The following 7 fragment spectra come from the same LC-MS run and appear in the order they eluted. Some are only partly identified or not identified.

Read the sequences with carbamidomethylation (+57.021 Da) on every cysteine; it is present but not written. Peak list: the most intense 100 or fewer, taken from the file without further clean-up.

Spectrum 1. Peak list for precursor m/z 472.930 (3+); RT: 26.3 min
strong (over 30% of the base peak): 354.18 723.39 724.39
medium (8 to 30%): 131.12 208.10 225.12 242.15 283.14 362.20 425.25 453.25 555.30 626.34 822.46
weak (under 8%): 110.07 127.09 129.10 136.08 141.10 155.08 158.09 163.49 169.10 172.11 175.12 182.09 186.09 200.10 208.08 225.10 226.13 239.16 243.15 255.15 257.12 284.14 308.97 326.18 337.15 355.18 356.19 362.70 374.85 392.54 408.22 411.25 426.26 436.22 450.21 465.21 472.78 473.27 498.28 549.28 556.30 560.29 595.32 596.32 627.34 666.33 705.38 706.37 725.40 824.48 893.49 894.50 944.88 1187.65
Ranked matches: {"LQPGQAVPAGSHVR": 0.99}
Order not fixed by the main ion series: L1-Q2, P3-Q5, H12-V13
Peak assignments: 110.07 -> imm H | 127.09 -> internal PG-CO | 141.10 -> internal PA-CO | 155.08 -> internal PG | 158.09 -> y1-NH3 | 169.10 -> internal PA | 172.11 -> internal QA-CO | 175.12 -> y1 | 186.09 -> internal GQ | 200.10 -> internal QA | 225.12 -> b2-NH3 | 226.13 -> b2-NH3 iso1 | 242.15 -> b2 | 243.15 -> b2 iso1 | 257.12 -> internal GQA | 283.14 -> internal QPG | 284.14 -> internal QPG iso1 | 354.18 -> internal PGQA | 355.18 -> internal PGQA iso1 | 356.19 -> internal GQAV | 362.20 -> y7^2 | 362.70 -> y7^2 iso1 | 411.25 -> y3 | 450.21 -> internal PAGSH | 453.25 -> internal PGQAV | 498.28 -> y4 | 555.30 -> y5 | 556.30 -> y5 iso1 | 595.32 -> b6 | 596.32 -> b6 iso1 | 626.34 -> y6 | 627.34 -> y6 iso1 | 705.38 -> y7-H2O | 706.37 -> y7-NH3 | 723.39 -> y7 | 724.39 -> y7 iso1 | 725.40 -> y7 iso2 | 822.46 -> y8 | 893.49 -> y9 | 894.50 -> y9 iso1

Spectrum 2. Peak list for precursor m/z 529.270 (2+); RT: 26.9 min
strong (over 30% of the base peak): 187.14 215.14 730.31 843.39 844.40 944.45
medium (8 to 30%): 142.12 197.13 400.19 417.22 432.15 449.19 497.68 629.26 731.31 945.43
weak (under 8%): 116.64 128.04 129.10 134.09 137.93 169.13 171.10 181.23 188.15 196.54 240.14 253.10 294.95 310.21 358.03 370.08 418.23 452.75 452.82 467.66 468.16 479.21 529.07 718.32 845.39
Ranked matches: {"ITITYRGSM[Oxidation]": 0.90}
Order not fixed by the main ion series: T4-M9
Peak assignments: 187.14 -> a2 | 188.15 -> a2 iso1 | 197.13 -> b2-H2O | 215.14 -> b2 | 310.21 -> b3-H2O | 449.19 -> y4-NH3 | 730.31 -> y6 | 731.31 -> y6 iso1 | 843.39 -> y7 | 844.40 -> y7 iso1 | 944.45 -> y8

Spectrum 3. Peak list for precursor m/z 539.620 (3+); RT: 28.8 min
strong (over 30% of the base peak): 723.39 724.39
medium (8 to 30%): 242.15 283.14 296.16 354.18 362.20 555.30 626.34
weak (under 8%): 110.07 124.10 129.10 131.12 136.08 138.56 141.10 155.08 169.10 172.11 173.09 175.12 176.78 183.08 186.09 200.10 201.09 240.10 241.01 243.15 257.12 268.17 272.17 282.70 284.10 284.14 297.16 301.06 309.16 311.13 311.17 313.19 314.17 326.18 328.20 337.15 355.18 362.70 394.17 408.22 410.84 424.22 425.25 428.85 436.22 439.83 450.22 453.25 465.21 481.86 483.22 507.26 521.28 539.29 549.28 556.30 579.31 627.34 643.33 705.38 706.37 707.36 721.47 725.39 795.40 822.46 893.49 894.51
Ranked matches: {"Q[Deamidated]ALQPGQAVPAGSHVR": 0.75, "QALQPGQ[Deamidated]AVPAGSHVR": 0.10, "QALQ[Deamidated]PGQAVPAGSHVR": 0.10}
Peak assignments (top candidate): 110.07 -> imm H | 141.10 -> internal PA-CO | 155.08 -> internal PG | 169.10 -> internal PA | 172.11 -> internal QA-CO | 173.09 -> a2 | 175.12 -> y1 | 183.08 -> b2-H2O | 186.09 -> internal GQ | 200.10 -> internal QA | 201.09 -> b2 | 242.15 -> internal LQ | 257.12 -> internal GQA | 268.17 -> internal AVP | 283.14 -> internal QPG | 284.14 -> internal QPG iso1 | 296.16 -> b3-H2O | 297.16 -> b3-H2O iso1 | 313.19 -> internal ALQ | 314.17 -> b3 | 354.18 -> internal PGQA | 355.18 -> internal PGQA iso1 | 362.20 -> y7^2 | 362.70 -> y7^2 iso1 | 424.22 -> b4-H2O | 453.25 -> internal PGQAV | 549.28 -> internal PAGSHV | 555.30 -> y5 | 556.30 -> y5 iso1 | 579.31 -> y12-H2O^2 | 626.34 -> y6 | 627.34 -> y6 iso1 | 705.38 -> y7-H2O | 706.37 -> y7-NH3 | 723.39 -> y7 | 724.39 -> y7 iso1 | 725.39 -> y7 iso2 | 795.40 -> b8 | 822.46 -> y8 | 893.49 -> y9

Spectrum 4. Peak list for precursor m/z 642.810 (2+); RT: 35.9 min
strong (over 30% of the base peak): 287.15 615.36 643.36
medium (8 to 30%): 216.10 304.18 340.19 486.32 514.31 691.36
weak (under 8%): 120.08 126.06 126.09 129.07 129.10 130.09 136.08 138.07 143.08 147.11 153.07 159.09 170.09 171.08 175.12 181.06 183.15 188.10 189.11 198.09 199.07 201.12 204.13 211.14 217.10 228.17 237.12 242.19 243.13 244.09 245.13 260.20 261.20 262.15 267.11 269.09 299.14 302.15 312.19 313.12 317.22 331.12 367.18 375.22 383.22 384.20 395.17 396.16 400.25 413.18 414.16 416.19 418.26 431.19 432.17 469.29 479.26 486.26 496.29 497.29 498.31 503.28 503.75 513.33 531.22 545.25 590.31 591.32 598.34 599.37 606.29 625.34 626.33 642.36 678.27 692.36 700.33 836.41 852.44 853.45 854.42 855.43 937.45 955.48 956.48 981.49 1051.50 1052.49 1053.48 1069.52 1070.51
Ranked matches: {"NTNTYTSQDLK": 0.90}
Order not fixed by the main ion series: N1-T2
Peak assignments: 129.10 -> y1-H2O | 130.09 -> y1-NH3 | 136.08 -> imm Y | 147.11 -> y1 | 188.10 -> a2 | 189.11 -> a2 iso1 | 198.09 -> b2-H2O | 199.07 -> b2-NH3 | 216.10 -> b2 | 217.10 -> b2 iso1 | 242.19 -> y2-H2O | 260.20 -> y2 | 261.20 -> y2 iso1 | 287.15 -> y5-NH3^2 | 313.12 -> b3-NH3 | 331.12 -> internal SQD | 375.22 -> y3 | 413.18 -> b4-H2O | 414.16 -> b4-NH3 | 431.19 -> b4 | 432.17 -> internal TSQD | 486.26 -> y4-NH3 | 503.28 -> y4 | 590.31 -> y5 | 591.32 -> y5 iso1 | 678.27 -> b6-NH3 | 691.36 -> y6 | 692.36 -> y6 iso1 | 836.41 -> y7-H2O | 854.42 -> y7 | 855.43 -> y7 iso1 | 955.48 -> y8 | 956.48 -> y8 iso1 | 1051.50 -> y9-H2O | 1052.49 -> y9-NH3 | 1069.52 -> y9

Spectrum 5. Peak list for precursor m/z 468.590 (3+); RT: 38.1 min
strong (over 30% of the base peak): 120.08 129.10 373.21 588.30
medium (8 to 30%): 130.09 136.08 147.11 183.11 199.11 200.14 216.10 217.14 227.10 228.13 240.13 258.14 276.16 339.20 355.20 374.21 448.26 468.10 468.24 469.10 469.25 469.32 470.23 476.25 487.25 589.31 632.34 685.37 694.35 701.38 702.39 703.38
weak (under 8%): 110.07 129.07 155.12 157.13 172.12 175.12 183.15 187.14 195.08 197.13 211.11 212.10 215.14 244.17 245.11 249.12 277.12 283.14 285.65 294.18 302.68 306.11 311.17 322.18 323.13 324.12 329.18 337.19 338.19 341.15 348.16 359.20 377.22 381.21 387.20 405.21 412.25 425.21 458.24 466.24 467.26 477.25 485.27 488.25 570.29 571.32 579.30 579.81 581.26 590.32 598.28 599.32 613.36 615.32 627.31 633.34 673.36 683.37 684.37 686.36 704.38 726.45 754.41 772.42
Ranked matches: {"NLKEFALTNPEK": 0.99}
Order not fixed by the main ion series: N1-L2, K3-E4
Peak assignments: 120.08 -> imm F | 129.10 -> y1-H2O | 130.09 -> y1-NH3 | 147.11 -> y1 | 187.14 -> internal LT-CO | 197.13 -> internal LT-H2O | 199.11 -> internal PE-CO | 200.14 -> a2 | 211.11 -> b2-NH3 | 212.10 -> internal NP | 215.14 -> internal LT | 216.10 -> internal TN | 227.10 -> internal PE | 228.13 -> b2 | 249.12 -> internal EF-CO | 258.14 -> y2-H2O | 276.16 -> y2 | 277.12 -> internal EF | 285.65 -> y5-H2O^2 | 311.17 -> internal LTN-H2O | 323.13 -> internal NPE-H2O | 329.18 -> internal LTN | 339.20 -> b3-NH3 | 341.15 -> internal NPE | 348.16 -> internal EFA | 355.20 -> y3-H2O | 373.21 -> y3 | 374.21 -> y3 iso1 | 387.20 -> internal KEF-H2O | 405.21 -> internal KEF | 470.23 -> y4-NH3 | 476.25 -> internal KEFA | 477.25 -> internal KEFA iso1 | 485.27 -> b4 | 487.25 -> y4 | 488.25 -> y4 iso1 | 570.29 -> y5-H2O | 579.81 -> y10-H2O^2 | 588.30 -> y5 | 589.31 -> y5 iso1 | 615.32 -> b5-NH3 | 632.34 -> b5 | 633.34 -> b5 iso1 | 683.37 -> y6-H2O | 684.37 -> y6-H2O iso1 | 685.37 -> b6-H2O | 686.36 -> b6-NH3 | 701.38 -> y6 | 702.39 -> y6 iso1 | 703.38 -> b6 | 704.38 -> b6 iso1 | 754.41 -> y7-H2O | 772.42 -> y7

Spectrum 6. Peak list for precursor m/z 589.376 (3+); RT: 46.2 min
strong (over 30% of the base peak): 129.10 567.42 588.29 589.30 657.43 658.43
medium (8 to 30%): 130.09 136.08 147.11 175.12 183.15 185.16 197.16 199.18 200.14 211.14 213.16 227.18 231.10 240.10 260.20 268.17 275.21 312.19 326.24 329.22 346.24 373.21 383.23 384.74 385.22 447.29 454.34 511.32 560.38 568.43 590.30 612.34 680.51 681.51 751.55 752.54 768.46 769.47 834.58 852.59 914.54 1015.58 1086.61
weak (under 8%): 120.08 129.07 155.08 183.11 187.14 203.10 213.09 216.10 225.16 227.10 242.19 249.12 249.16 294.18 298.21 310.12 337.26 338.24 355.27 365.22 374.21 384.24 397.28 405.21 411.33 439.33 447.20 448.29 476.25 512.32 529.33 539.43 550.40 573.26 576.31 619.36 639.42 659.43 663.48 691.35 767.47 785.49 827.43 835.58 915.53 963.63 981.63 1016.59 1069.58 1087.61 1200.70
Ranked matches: {"KLLVILATEQPLTAKK": 0.99}
Order not fixed by the main ion series: K1-L2
Peak assignments: 129.10 -> y1-H2O | 130.09 -> y1-NH3 | 147.11 -> y1 | 183.15 -> internal PL-CO | 185.16 -> internal LV-CO | 199.18 -> internal LL-CO | 200.14 -> internal AK | 203.10 -> internal TE-CO | 211.14 -> internal PL | 213.09 -> internal TE-H2O | 213.16 -> internal LV | 225.16 -> b2-NH3 | 227.18 -> internal LL | 231.10 -> internal TE | 242.19 -> b2 | 275.21 -> y2 | 294.18 -> internal PLT-H2O | 298.21 -> internal ILA | 312.19 -> internal PLT | 326.24 -> internal LLV | 329.22 -> y6^2 | 337.26 -> b3-H2O | 338.24 -> b3-NH3 | 346.24 -> y3 | 355.27 -> b3 | 383.23 -> internal PLTA | 384.24 -> y7-H2O^2 | 384.74 -> y7-NH3^2 | 397.28 -> internal VILA | 439.33 -> internal LLVI | 447.29 -> y4 | 448.29 -> y4 iso1 | 454.34 -> b4 | 511.32 -> internal PLTAK | 512.32 -> internal PLTAK iso1 | 539.43 -> a5 | 550.40 -> b5-NH3 | 560.38 -> y5 | 567.42 -> b5 | 568.43 -> b5 iso1 | 639.42 -> y6-H2O | 657.43 -> y6 | 658.43 -> y6 iso1 | 663.48 -> b6-NH3 | 680.51 -> b6 | 681.51 -> b6 iso1 | 751.55 -> b7 | 752.54 -> b7 iso1 | 767.47 -> y7-H2O | 768.46 -> y7-NH3 | 769.47 -> y7-NH3 iso1 | 785.49 -> y7 | 834.58 -> b8-H2O | 835.58 -> b8-H2O iso1 | 852.59 -> b8 | 914.54 -> y8 | 963.63 -> b9-H2O | 981.63 -> b9 | 1015.58 -> y9 | 1016.59 -> y9 iso1 | 1069.58 -> y10-NH3 | 1086.61 -> y10 | 1087.61 -> y10 iso1

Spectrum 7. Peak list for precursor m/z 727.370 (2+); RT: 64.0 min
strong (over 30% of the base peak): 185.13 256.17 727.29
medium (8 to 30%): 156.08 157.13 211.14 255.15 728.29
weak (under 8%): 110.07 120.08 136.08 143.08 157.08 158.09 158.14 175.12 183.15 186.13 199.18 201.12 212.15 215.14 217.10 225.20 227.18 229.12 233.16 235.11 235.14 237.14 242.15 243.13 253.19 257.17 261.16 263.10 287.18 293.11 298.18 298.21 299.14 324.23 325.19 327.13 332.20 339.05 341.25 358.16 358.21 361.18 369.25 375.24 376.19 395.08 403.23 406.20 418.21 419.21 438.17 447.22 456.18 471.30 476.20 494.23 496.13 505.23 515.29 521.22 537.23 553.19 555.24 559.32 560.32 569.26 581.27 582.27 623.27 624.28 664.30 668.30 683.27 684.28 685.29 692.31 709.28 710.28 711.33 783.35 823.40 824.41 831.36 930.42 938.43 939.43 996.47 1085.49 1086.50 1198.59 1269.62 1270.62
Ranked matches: {"IAALFDLEYYVH": 0.99}
Order not fixed by the main ion series: I1-A2, L7-E8
Peak assignments: 110.07 -> imm H | 120.08 -> imm F | 136.08 -> imm Y | 143.08 -> internal AA | 156.08 -> y1 | 157.08 -> y1 iso1 | 157.13 -> a2 | 158.14 -> a2 iso1 | 185.13 -> b2 | 186.13 -> b2 iso1 | 201.12 -> internal DL-CO | 215.14 -> internal LE-CO | 229.12 -> internal DL | 233.16 -> internal LF-CO | 235.11 -> internal FD-CO | 237.14 -> y2-H2O | 243.13 -> internal LE | 255.15 -> y2 | 256.17 -> b3 | 257.17 -> b3 iso1 | 261.16 -> internal LF | 263.10 -> internal FD | 293.11 -> internal EY | 299.14 -> internal YY-CO | 327.13 -> internal YY | 332.20 -> internal ALF | 341.25 -> a4 | 358.16 -> internal DLE | 369.25 -> b4 | 376.19 -> internal LFD | 403.23 -> internal AALF | 406.20 -> internal LEY | 418.21 -> y3 | 419.21 -> y3 iso1 | 438.17 -> internal EYY-H2O | 447.22 -> internal ALFD | 456.18 -> internal EYY | 505.23 -> internal FDLE | 521.22 -> internal DLEY | 555.24 -> internal EYYV | 569.26 -> internal LEYY | 581.27 -> y4 | 582.27 -> y4 iso1 | 692.31 -> y5-H2O | 823.40 -> y6 | 824.41 -> y6 iso1 | 938.43 -> y7 | 939.43 -> y7 iso1 | 1085.49 -> y8 | 1086.50 -> y8 iso1 | 1198.59 -> y9 | 1269.62 -> y10 | 1270.62 -> y10 iso1

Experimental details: The sample derives from Homo sapiens. Method used for fragmentation: HCD.